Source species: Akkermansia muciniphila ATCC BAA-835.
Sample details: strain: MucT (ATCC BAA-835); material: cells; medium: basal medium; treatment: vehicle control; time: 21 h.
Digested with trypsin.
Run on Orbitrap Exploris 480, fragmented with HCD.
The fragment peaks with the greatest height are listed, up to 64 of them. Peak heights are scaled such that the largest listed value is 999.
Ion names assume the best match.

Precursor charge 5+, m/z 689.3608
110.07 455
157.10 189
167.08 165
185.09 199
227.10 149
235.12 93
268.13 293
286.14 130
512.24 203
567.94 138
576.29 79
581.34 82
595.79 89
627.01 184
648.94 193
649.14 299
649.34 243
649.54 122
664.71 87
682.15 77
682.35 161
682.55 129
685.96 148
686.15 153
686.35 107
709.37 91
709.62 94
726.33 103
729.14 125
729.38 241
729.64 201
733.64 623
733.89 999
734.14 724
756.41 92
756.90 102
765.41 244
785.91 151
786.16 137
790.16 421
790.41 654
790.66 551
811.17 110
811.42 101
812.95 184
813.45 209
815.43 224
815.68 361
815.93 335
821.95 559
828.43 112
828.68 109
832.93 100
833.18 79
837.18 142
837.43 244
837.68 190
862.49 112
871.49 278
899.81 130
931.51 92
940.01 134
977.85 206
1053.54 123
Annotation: 765.41 (y13^2) | 821.95 (y14^2 +L) | 871.49 (y15^2 +V) | 940.01 (y16^2 +H) | 627.01 (y16^3) | 664.71 (y17^3 +L) | 899.81 (y22^3) | 977.85 (y24^3 +PH) | 185.09 (b2 +PS) | 286.14 (b3 +T) | 512.24 (b5 +PE) | 726.33 (b12^2) | 567.94 (b14^3 +LH) | 756.41 (y13-H2O^2) | 756.90 (y13-NH3^2) | 812.95 (y14-H2O^2) | 813.45 (y14-NH3^2) | 862.49 (y15-H2O^2) | 931.51 (y16-NH3^2) | 167.08 (b2-H2O) | 268.13 (b3-H2O) | 157.10 (a2) | 685.96 (parent-NH3^5) | 110.07 (imm(H)) | 686.15 (parent-NH3^5 M+1) | 686.35 (parent-NH3^5 M+2)
Sequence: PSTPEPHEQWYVLHVLSGQENSVRDRIIR (0.90)
Modifications: none
Theoretical neutral mass: 3441.7542 Da
Intensity explained: 35%
Bond coverage: 9 of 28
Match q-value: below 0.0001